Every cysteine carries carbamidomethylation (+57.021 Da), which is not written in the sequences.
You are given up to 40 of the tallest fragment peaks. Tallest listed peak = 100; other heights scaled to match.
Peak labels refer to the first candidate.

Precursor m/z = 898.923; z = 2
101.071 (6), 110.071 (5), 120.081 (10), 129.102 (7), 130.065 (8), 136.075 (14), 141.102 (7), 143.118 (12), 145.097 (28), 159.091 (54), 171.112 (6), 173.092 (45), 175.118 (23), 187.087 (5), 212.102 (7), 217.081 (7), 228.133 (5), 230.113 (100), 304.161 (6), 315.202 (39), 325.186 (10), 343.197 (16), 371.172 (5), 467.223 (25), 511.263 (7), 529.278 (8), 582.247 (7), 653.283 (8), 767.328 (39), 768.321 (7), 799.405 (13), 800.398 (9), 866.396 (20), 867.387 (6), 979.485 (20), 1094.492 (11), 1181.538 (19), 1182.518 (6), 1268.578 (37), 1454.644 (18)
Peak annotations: 175.12 -> y1 +R; 304.16 -> y2 +E; 467.22 -> y3 +Y; 582.25 -> y4 +D; 653.28 -> y5 +A; 767.33 -> y6 +N; 866.40 -> y7 +V; 979.49 -> y8 +L; 1094.49 -> y9 +D; 1181.54 -> y10 +S; 1268.58 -> y11 +S; 1454.64 -> y12 +W; 173.09 -> b2 +TA; 230.11 -> b3 +G; 343.20 -> b4 +L; 529.28 -> b5 +W; 212.10 -> b3-H2O; 325.19 -> b4-H2O; 511.26 -> b5-H2O; 145.10 -> a2; 315.20 -> a4; 143.12 -> GL-CO internal; 171.11 -> GL internal; 136.08 -> imm(Y); 159.09 -> imm(W)
Leading candidate: TAGLWSSDLVNADYER
Probability: 0.99
Modifications: none
Theoretical neutral mass: 1795.8377 Da
Matched intensity: 85%
Bonds covered: 14 of 15
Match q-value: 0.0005
Precursor neutral mass: 1795.831 Da
Residues the ladder does not order: T1-A2

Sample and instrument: Digest: trypsin. The instrument in this experiment was Q Exactive; ions were fragmented by HCD.